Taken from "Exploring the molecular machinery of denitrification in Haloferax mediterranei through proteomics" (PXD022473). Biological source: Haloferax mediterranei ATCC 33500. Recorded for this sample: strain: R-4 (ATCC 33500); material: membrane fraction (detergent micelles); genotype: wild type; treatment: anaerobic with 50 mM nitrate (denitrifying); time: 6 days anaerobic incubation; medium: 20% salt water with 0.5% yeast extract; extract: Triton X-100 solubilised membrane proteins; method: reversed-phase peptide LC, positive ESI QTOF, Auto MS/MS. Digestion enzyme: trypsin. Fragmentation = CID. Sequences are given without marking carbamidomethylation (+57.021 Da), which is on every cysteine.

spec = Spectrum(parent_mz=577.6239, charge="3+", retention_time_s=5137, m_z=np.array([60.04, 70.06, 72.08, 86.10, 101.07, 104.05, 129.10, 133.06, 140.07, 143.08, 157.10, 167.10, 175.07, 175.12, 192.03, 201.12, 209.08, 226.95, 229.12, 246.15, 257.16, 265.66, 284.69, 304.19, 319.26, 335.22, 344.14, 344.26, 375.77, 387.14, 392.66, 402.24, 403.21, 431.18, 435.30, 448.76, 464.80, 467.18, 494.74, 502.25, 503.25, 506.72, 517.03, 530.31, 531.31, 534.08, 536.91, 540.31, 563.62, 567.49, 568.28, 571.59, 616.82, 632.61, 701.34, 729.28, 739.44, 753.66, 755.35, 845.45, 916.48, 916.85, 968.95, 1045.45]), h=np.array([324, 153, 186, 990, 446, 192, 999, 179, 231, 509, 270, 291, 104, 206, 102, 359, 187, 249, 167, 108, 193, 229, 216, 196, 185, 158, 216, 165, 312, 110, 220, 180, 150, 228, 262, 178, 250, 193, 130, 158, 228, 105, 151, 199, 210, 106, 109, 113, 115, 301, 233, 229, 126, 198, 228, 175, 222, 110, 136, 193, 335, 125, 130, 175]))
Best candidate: unassigned